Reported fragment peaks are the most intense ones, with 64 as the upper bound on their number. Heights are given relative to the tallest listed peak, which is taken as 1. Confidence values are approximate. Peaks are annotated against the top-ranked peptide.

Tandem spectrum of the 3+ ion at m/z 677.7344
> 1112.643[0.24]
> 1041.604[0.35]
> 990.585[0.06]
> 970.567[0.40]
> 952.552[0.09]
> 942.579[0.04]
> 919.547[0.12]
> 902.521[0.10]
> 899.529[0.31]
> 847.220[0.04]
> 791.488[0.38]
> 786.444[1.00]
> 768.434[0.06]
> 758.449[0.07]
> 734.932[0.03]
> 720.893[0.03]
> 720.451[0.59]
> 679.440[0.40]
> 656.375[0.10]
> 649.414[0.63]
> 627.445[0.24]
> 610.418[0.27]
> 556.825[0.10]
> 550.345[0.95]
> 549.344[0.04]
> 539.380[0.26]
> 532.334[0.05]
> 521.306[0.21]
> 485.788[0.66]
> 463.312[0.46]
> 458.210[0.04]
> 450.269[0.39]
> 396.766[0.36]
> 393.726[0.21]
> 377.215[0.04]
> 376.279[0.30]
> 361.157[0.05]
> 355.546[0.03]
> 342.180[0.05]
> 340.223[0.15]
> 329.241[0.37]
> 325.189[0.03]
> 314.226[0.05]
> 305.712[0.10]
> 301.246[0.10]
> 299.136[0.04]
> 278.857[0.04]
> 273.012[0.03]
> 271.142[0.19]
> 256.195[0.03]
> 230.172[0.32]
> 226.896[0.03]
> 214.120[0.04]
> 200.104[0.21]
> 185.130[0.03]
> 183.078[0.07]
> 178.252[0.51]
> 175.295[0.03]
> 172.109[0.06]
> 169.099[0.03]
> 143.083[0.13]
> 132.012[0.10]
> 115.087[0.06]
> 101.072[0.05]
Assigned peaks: -
Proposed sequence: no peptide assigned

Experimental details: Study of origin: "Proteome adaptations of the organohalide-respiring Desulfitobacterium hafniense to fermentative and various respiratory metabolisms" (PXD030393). Species: Desulfitobacterium hafniense DCB-2. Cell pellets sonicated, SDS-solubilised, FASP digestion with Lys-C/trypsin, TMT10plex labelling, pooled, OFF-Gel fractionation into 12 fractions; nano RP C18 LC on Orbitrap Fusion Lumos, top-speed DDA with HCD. Conditions of this sample: strain: DCB-2; material: cells; extract: OFF-Gel peptide fraction; fraction: 11. Proteolysis: trypsin. Peptides were fragmented with HCD and the spectra were recorded on Orbitrap Fusion Lumos.